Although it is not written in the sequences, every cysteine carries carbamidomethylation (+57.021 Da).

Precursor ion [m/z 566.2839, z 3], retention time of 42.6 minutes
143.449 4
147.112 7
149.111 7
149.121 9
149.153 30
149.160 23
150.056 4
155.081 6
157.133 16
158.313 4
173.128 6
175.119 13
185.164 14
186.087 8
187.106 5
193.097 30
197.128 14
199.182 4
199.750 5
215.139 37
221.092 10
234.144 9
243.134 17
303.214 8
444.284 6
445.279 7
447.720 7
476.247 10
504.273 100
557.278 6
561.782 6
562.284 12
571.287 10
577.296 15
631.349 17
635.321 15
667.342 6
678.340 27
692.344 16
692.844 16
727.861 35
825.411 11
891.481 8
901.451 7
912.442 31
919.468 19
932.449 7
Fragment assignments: 175.119: y1 +R | 504.273: y10^2 | 561.782: y11^2 +D | 635.321: y12^2 +F | 692.344: y13^2 +N | 727.861: y14^2 +A | 243.134: b2 +EL | 557.278: b5-H2O | 215.139: a2 | 692.844: y13^2 13C
First choice: ELANFDPSRPGPPSGR
Reliability: 0.90
PTMs: none; Calculated monoisotopic mass: 1695.8329 Da; Precursor mass error: -1.8 ppm; Matched intensity: 38%; From protein: Lipolysis-stimulated lipoprotein receptor (LSR, Q86X29); Position in protein: 411-426; Precursor neutral mass: 1695.830 Da; Order not fixed by the main ion series: E1-L2, P7-G15

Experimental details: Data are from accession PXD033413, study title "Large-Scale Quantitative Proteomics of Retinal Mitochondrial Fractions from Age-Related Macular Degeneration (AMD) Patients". The sample was sourced from Homo sapiens. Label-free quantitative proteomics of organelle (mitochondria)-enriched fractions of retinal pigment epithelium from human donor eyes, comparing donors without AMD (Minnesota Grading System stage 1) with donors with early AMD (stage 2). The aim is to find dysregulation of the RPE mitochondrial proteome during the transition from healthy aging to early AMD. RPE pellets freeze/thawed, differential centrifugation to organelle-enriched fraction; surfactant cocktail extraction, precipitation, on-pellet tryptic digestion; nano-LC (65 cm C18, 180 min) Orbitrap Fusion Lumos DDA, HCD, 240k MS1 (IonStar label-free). Experimental condition: material: retinal pigment epithelium, organelle-enriched fraction; clinical group: early AMD (Minnesota Grading System stage 2). Protein cleavage by trypsin. Tandem mass spectra were obtained on Orbitrap Fusion Lumos.